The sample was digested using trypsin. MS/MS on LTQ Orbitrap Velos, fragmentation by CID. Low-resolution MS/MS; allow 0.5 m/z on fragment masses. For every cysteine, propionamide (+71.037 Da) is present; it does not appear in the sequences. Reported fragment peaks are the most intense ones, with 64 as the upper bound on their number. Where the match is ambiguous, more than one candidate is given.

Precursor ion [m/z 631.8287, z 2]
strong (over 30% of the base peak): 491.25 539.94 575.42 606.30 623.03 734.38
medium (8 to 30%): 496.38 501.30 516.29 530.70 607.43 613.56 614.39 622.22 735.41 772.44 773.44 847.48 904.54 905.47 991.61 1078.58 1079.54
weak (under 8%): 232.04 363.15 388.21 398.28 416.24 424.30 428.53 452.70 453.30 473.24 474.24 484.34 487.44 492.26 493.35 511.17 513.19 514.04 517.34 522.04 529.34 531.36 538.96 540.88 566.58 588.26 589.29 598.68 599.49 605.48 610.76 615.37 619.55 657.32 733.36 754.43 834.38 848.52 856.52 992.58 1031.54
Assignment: IASSGLKDQMGR, probability 99%
Mods: none
Theoretical neutral mass: 1261.6449 Da
Share of listed intensity explained: 78%
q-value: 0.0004
Measured neutral mass: 1261.643 Da
Fragment matches:
232.04,y2
363.15,y3
388.21,a5
398.28,b5-H2O
416.24,b5
424.30,y7^2
473.24,y4-H2O
491.25,y4
492.26,y4 M+1
496.38,y9^2
501.30,a6
516.29,b10^2
529.34,b6
539.94,y10^2
575.42,y11^2
588.26,y5-H2O
606.30,y5
607.43,y5 M+1
623.03,precursor-H2O^2
657.32,b7
734.38,y6
735.41,y6 M+1
754.43,b8-H2O
772.44,b8
773.44,b8 M+1
847.48,y7
848.52,y7 M+1
904.54,y8
905.47,y8 M+1
991.61,y9
992.58,y9 M+1
1031.54,b10
1078.58,y10
1079.54,y10 M+1